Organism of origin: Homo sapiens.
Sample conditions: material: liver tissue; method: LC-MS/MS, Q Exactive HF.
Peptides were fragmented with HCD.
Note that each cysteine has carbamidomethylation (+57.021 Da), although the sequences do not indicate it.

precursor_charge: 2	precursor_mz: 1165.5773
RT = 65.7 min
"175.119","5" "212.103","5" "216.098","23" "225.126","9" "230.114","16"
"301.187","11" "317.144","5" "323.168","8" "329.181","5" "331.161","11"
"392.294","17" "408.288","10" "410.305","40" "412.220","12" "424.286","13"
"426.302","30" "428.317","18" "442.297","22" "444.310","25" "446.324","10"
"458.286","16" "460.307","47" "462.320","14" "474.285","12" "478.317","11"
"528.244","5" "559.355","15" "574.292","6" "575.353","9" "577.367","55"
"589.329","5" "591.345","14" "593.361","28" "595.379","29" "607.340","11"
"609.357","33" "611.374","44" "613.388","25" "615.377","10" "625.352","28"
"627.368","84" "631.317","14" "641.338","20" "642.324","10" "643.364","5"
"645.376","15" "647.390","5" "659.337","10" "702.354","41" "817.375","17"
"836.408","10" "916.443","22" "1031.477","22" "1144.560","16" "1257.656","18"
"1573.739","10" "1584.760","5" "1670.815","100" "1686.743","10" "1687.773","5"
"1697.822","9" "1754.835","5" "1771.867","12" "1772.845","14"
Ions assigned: 1670.815: y16+ | 702.354: y7+ | 216.098: b3+ | 1031.477: y10+ | 916.443: y9+ | 817.375: y8+ | 1144.560: y11+ | 631.317: y6+ | 1771.867: y17+ | 412.220: b5-H2O+ | 331.161: int TQT | 301.187: a4+ | 659.337: b7+ | 574.292: y5+ | 175.119: y1+ | 329.181: b4+ | 1754.835: y17-NH3+
Potential peptides:
1) SGAITQTPGCVLLDVDAGPSTNR picked at isotope +1 90%
Elemental formula: C96H161N29O36S | Theoretical neutral mass: 2328.1380 Da | Cleavages seen: 12 of 22 | Protein match: Formimidoyltransferase-cyclodeaminase (FTCD, O95954) | Location: 24-46 | Organism: Homo sapiens | Measured neutral mass: 2329.140 Da (M+1 peak) | Order not fixed by the main ion series: S1-A3, T5-Q6, P8-L12, P19-N22